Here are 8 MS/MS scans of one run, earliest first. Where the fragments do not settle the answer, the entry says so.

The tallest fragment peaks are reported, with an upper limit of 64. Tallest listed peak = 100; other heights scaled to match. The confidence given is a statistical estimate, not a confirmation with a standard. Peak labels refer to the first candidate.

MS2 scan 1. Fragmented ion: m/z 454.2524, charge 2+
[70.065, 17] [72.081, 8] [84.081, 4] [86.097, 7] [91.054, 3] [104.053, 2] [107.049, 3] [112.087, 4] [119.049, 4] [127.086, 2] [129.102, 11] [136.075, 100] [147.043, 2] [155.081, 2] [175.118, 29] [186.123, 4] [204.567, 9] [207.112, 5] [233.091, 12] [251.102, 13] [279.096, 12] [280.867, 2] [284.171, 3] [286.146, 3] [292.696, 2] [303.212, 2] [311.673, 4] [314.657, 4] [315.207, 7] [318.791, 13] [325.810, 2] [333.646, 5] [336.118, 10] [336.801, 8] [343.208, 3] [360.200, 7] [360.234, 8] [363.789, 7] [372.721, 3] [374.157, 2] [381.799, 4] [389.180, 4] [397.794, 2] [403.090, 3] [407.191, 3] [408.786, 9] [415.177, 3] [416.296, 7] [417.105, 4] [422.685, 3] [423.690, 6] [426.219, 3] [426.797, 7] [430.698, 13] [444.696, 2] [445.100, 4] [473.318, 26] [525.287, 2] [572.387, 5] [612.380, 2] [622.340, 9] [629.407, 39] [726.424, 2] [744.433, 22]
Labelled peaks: [(175.12, "y1"), (360.23, "y2"), (473.32, "y3"), (572.39, "y4"), (629.41, "y5"), (315.21, "y5^2+"), (744.43, "y6"), (372.72, "y6^2+"), (279.10, "b2"), (336.12, "b3"), (343.21, "y2-NH3"), (612.38, "y5-NH3"), (726.42, "y6-H2O"), (251.10, "a2"), (72.08, "imm. V"), (86.10, "imm. L/I"), (112.09, "imm. R-NH3"), (136.08, "imm. Y")]
ID: YDGVIK[+57.0215]R - 75%

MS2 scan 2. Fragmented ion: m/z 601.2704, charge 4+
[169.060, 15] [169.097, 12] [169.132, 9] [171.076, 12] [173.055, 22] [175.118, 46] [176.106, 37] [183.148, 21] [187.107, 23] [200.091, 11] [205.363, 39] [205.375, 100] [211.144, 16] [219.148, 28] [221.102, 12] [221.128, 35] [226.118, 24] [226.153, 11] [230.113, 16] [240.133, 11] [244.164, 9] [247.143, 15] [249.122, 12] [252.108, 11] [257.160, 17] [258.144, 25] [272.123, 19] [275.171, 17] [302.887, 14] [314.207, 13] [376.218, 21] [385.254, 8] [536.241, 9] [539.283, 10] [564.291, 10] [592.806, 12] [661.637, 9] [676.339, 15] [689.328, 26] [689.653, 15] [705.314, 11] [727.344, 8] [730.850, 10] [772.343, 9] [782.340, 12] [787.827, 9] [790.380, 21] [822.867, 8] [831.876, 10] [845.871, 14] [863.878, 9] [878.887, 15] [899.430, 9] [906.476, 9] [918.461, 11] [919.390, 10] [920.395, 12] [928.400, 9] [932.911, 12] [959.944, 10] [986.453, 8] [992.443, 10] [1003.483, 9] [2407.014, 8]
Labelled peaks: [(275.17, "y2"), (376.22, "y3"), (539.28, "y4"), (676.34, "y5"), (226.12, "y5^3+"), (790.38, "y6"), (689.33, "y11^2+"), (992.44, "y16^2+"), (173.06, "b2"), (272.12, "b3"), (257.16, "y2-H2O"), (258.14, "y2-NH3"), (932.91, "y15-H2O^2+")]
ID: GDVFTC[+57.0215]S[+27.9949]VMHEALHNHYTQK - 60% or GDVFT[+27.9949]C[+57.0215]SVMHEALHNHYTQK - 25%
The fragments leave the site open.

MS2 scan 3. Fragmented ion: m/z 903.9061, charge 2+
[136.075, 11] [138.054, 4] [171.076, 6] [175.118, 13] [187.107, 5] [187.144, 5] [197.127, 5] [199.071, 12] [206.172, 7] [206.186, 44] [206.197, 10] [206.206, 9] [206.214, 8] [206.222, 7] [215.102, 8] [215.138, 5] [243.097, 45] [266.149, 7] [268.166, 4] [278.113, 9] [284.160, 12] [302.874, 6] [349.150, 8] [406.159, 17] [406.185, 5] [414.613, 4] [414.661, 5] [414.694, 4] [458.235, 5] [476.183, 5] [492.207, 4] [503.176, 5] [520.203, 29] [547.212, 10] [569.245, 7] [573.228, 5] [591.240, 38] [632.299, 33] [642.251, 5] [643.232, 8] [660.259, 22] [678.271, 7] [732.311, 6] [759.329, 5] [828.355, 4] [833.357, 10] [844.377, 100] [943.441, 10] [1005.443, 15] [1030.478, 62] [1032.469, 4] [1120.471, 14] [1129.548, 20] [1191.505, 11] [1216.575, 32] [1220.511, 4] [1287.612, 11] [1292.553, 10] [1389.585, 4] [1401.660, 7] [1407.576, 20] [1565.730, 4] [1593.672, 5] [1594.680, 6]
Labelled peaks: [(175.12, "y1"), (458.24, "y4"), (632.30, "y6"), (844.38, "y8"), (943.44, "y9"), (1030.48, "y10"), (1129.55, "y11"), (1216.58, "y12"), (1287.61, "y13"), (1401.66, "y14"), (243.10, "b2"), (406.16, "b3"), (520.20, "b4"), (591.24, "b5"), (678.27, "b6"), (503.18, "b4-NH3"), (573.23, "b5-H2O"), (660.26, "b6-H2O"), (759.33, "b7-H2O"), (1389.59, "b14-NH3"), (215.10, "a2"), (492.21, "a4"), (187.11, "internal-SV"), (197.13, "internal-VP"), (266.15, "internal-SVP-H2O"), (278.11, "internal-YN"), (284.16, "internal-SVP"), (349.15, "internal-YNA"), (136.08, "imm. Y")]
ID: [+26.0157]-TDYNASVSVPDSSGPER - 85%
Theoretical neutral mass: 1805.8068 Da; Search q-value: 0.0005; Protein match: Heterogeneous nuclear ribonucleoprotein K (Hnrnpk, P61979); Organism: Mus musculus

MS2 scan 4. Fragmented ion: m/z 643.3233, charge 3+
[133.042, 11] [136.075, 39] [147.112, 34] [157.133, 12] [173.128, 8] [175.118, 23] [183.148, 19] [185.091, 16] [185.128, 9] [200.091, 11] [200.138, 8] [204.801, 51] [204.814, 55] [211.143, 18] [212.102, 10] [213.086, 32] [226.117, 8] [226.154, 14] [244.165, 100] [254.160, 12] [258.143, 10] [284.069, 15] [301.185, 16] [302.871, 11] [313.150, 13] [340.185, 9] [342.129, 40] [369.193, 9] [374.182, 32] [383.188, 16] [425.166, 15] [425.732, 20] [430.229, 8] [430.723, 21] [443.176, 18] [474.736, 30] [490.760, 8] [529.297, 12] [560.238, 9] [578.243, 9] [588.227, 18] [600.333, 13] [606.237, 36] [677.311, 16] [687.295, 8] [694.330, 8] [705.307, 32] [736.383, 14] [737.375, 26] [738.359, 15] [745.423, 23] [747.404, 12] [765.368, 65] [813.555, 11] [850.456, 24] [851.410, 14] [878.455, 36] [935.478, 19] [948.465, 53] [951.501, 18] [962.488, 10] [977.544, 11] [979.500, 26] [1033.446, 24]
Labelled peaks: nothing assigned
ID: unassigned

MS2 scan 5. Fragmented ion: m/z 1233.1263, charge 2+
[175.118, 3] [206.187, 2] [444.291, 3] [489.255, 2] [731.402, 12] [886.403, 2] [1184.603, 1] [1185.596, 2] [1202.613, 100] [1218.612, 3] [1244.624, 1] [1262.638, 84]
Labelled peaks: [(175.12, "y1"), (731.40, "y6"), (1202.61, "b11"), (1244.62, "y11-NH3"), (1184.60, "b11-H2O"), (1185.60, "b11-NH3")]
ID: DLETEIKGKGMQVSTDTLDVQR with an M+2 precursor - 60%

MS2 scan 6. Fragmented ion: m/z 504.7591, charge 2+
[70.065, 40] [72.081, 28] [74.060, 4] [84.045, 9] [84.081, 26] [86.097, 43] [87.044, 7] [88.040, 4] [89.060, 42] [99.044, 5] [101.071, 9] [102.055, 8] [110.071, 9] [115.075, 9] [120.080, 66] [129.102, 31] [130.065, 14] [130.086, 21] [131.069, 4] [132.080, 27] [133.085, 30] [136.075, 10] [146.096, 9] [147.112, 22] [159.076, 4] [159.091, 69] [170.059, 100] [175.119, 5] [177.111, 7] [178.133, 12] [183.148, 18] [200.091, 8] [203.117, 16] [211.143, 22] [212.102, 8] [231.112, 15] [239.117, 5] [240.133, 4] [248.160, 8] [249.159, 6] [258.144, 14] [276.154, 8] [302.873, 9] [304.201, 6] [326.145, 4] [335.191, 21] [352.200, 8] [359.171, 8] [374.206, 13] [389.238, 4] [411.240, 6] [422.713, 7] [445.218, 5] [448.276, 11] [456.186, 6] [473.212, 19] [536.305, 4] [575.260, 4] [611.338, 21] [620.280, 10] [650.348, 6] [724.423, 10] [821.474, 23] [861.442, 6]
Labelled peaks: [(147.11, "y1"), (276.15, "y2"), (389.24, "y3"), (536.31, "y4"), (650.35, "y5"), (231.11, "b2"), (359.17, "b3"), (473.21, "b4"), (620.28, "b5"), (129.10, "y1-H2O"), (130.09, "y1-NH3"), (258.14, "y2-H2O"), (456.19, "b4-NH3"), (146.10, "a1"), (203.12, "a2"), (445.22, "a4"), (84.05, "imm. E-H2O"), (84.08, "imm. K-NH3"), (86.10, "imm. L/I"), (101.07, "imm. Q"), (102.06, "imm. E"), (120.08, "imm. F")]
ID: [+26.0157]-FGQNFLEK - 70%

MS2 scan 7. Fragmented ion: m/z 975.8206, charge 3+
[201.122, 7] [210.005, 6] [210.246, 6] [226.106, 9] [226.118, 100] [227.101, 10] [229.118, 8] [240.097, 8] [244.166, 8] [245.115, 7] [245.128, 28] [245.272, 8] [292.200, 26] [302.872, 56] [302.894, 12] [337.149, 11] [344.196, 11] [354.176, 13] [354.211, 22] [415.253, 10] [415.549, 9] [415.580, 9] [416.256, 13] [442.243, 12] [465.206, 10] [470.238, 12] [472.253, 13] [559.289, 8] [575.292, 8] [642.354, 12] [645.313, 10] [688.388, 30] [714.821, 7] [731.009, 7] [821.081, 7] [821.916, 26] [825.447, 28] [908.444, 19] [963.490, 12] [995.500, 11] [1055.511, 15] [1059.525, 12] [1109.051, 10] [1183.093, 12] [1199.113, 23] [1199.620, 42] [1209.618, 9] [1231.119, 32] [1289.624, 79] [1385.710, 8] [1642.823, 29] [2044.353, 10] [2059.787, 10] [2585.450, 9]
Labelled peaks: [(908.44, "y8"), (1055.51, "y9"), (1289.62, "y11"), (645.31, "y11^2+"), (1642.82, "y14"), (821.92, "y14^2+"), (995.50, "y17^2+"), (1059.53, "y18^2+"), (1109.05, "y19^2+"), (1231.12, "y21^2+"), (354.18, "b3"), (465.21, "b4"), (963.49, "y17-CH4SO^2+"), (1199.11, "y21-CH4SO^2+"), (240.10, "b2-NH3"), (337.15, "b3-NH3"), (344.20, "internal-PFV"), (354.21, "internal-PQK"), (472.25, "internal-PFVQ"), (559.29, "internal-PFVQS"), (1199.62, "y21-CH4SO^2+ isotope")]
ID: QQPQ[-17.0265]PFVQSM[+15.9949]LPQKPHFGAVEETFR - 20% or Q[-17.0265]QPQPFVQSM[+15.9949]LPQKPHFGAVEETFR - 10% or QQ[-17.0265]PQPFVQSM[+15.9949]LPQKPHFGAVEETFR - 10%
The fragments leave the site open.

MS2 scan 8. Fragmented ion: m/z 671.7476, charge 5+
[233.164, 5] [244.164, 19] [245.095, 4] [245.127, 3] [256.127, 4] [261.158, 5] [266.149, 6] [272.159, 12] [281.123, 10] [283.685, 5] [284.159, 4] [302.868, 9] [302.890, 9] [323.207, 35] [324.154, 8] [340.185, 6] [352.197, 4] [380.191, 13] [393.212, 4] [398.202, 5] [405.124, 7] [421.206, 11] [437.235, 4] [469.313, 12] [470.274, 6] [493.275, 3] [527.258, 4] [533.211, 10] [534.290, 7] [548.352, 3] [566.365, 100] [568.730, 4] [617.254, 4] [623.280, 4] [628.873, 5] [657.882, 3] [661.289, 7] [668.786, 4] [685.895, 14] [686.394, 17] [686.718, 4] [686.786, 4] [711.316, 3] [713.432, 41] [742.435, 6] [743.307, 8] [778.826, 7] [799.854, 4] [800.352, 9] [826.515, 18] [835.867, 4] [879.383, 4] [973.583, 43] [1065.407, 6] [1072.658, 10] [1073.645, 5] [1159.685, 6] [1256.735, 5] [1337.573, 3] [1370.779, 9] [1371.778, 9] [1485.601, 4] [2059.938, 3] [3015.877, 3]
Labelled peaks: [(1256.74, "y11"), (628.87, "y11^2+"), (1370.78, "y12"), (685.90, "y12^2+"), (742.44, "y13^2+"), (261.16, "y4-NH3^2+"), (686.39, "y12^2+ isotope"), (1371.78, "y12 isotope")]
ID: YDKLTVPDDMAANC[+57.0215]IYLNIPSKGHVLLHR with an M+1 precursor - 55%

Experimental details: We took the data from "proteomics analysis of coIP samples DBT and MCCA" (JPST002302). The sample under study is from Mus musculus. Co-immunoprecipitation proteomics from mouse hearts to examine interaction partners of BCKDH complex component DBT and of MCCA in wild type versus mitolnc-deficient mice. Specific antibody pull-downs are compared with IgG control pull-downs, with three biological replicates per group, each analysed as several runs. Recorded for this sample: treatment: anti-DBT antibody pull-down. Proteolysis was carried out with trypsin. Spectra were acquired by HCD fragmentation; the instrument was Q Exactive.